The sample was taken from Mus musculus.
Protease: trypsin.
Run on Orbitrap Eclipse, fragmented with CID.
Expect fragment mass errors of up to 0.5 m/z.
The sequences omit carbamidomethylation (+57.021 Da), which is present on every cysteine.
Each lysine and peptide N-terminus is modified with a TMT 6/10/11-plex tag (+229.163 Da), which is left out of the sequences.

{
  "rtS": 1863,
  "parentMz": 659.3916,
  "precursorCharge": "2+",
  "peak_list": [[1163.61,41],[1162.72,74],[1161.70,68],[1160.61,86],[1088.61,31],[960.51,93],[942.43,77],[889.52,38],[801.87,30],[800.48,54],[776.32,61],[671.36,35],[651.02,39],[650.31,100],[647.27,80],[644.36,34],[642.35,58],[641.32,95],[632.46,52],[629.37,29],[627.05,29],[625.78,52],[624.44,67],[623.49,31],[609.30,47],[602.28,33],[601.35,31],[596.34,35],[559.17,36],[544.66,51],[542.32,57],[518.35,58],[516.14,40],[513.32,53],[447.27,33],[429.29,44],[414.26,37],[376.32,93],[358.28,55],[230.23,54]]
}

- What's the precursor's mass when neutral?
  1316.769 Da, which is the difference m/z − 1.00728 multiplied by 2.

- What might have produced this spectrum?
  QALEEAAK
Estimated confidence: firm

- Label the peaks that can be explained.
  - p-H2O++, 650.31
- y7, 960.51
- y1, 376.32
- y4, 647.27
- b7, 942.43
- y5, 776.32
- y3, 518.35
- b3, 542.32
- b1, 358.28
- b5, 800.48
- b2, 429.29
- y6, 889.52
- b4, 671.36
- y2, 447.27
- y4-H2O, 629.37

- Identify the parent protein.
  Borealin (Cdca8, Q8BHX3), residues 81 to 88.

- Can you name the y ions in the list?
  y1, y2, y3, y4, y5, y6 and y7.

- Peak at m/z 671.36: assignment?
  m/z 671.36 = b4; the first 4 residues (QALE), charge 1+.

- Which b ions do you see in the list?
  b1, b2, b3, b4, b5 and b7.